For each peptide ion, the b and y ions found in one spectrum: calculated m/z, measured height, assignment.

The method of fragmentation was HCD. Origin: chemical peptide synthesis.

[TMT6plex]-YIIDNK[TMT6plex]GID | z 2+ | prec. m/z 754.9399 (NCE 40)
393.234[999] [b1]
506.318[559] [b2]
603.368[80] [b6^2]
619.402[150] [b3]
631.879[160] [b7^2]
661.408[130] [y4]
688.421[30] [b8^2]
734.429[380] [b4]
775.451[320] [y5]
848.472[80] [b5]
890.478[150] [y6]
1003.562[90] [y7]
1116.646[50] [y8]

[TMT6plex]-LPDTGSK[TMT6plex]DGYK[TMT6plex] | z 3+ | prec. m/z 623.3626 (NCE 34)
343.254[669] [b1]
376.276[70] [y1]
534.826[20] [y5^2]
539.339[20] [y2]
555.334[230] [b3]
578.342[30] [y6^2]
579.350[40] [b7^2]
596.361[290] [y3]
606.853[70] [y7^2]
636.864[320] [b8^2]
656.382[10] [b4]
657.377[579] [y8^2]
665.374[20] [b9^2]
711.387[40] [y4]
713.403[10] [b5]
714.890[30] [y9^2]
746.906[20] [b10^2]
763.417[999] [y10^2]

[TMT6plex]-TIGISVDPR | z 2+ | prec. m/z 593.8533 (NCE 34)
175.119[70] [y1]
272.172[999] [y2]
331.218[50] [b1]
444.302[40] [b2]
501.323[40] [b3]
614.407[50] [b4]
701.440[30] [b5]
800.508[10] [b6]
915.535[300] [b7]